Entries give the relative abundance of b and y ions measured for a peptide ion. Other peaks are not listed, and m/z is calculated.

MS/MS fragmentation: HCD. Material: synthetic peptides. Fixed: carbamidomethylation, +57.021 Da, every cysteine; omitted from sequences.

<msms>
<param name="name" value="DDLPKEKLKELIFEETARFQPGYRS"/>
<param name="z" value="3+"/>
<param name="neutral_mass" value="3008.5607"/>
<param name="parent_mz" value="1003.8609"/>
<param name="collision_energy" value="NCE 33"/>
<moz>231.061 344.145 579.289 698.336 850.923 907.465 971.987 1036.034 1092.576 1156.624 1221.145 1264.673 1285.192 1333.719</moz>
<int>29 19 19 23 23 39 59 100 93 96 59 17 20 73</int>
<ion>"b2" "b3" "y5" "b6" "y14²⁺" "y15²⁺" "y16²⁺" "y17²⁺" "y18²⁺" "y19²⁺" "y20²⁺" "b21²⁺" "y21²⁺" "y22²⁺"</ion>
</msms>

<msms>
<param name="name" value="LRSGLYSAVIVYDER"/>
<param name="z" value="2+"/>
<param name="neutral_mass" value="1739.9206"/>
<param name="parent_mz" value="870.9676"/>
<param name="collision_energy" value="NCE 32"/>
<moz>175.119 270.192 304.162 357.224 419.188 424.735 474.269 527.330 530.811 582.252 681.320 690.393 794.404 814.426 848.462 893.473 947.531 964.510 1051.542 1060.615 1159.683 1214.605 1322.747 1327.689 1384.711 1437.774 1471.743 1566.816</moz>
<int>20 5 100 2 2 1 1 1 1 2 3 1 3 1 3 2 6 2 6 4 3 4 2 1 2 38 6 3</int>
<ion>"y1" "b2" "y2" "b3" "y3" "b8²⁺" "b9²⁺" "b5" "b10²⁺" "y4" "y5" "b6" "y6" "y14²⁺" "b8" "y7" "b9" "y8" "y9" "b10" "b11" "y10" "b12" "y11" "y12" "b13" "y13" "b14"</ion>
</msms>

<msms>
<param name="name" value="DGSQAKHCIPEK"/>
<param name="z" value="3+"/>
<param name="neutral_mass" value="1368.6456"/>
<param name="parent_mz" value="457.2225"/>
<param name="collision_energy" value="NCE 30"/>
<moz>147.113 173.056 260.088 276.155 373.208 392.195 442.688 456.242 486.292 491.761 599.306 627.817 646.323 783.382 997.452</moz>
<int>57 38 5 16 100 28 15 12 12 42 45 67 23 24 4</int>
<ion>"y1" "b2" "b3" "y2" "y3" "y6²⁺" "b8²⁺" "y7²⁺" "y4" "y8²⁺" "y10²⁺" "y11²⁺" "y5" "y6" "b9"</ion>
</msms>

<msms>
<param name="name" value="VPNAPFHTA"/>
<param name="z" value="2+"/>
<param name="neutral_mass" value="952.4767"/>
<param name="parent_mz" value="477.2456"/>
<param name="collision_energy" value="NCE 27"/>
<moz>191.103 197.128 238.119 286.645 311.171 322.164 328.162 379.185 382.198 382.208 427.711 432.722 475.230 572.283 626.330 643.320 757.363 763.389 854.416</moz>
<int>6 6 1 1 3 1 4 1 9 9 100 5 1 18 3 10 17 2 8</int>
<ion>"y2" "b2" "y4²⁺" "y5²⁺" "b3" "y6²⁺" "y3" "y7²⁺" "b7²⁺" "b4" "y8²⁺" "b8²⁺" "y4" "y5" "b6" "y6" "y7" "b7" "y8"</ion>
</msms>

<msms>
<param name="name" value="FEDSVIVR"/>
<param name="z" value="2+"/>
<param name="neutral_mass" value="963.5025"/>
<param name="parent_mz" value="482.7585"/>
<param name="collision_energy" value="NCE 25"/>
<moz>175.119 243.674 274.187 277.118 387.271 392.145 409.224 479.177 486.340 573.372 578.246 688.399 691.330 790.398 817.441</moz>
<int>5 1 5 40 15 9 1 3 8 18 1 100 1 1 20</int>
<ion>"y1" "y4²⁺" "y2" "b2" "y3" "b3" "y7²⁺" "b4" "y4" "y5" "b5" "y6" "b6" "b7" "y7"</ion>
</msms>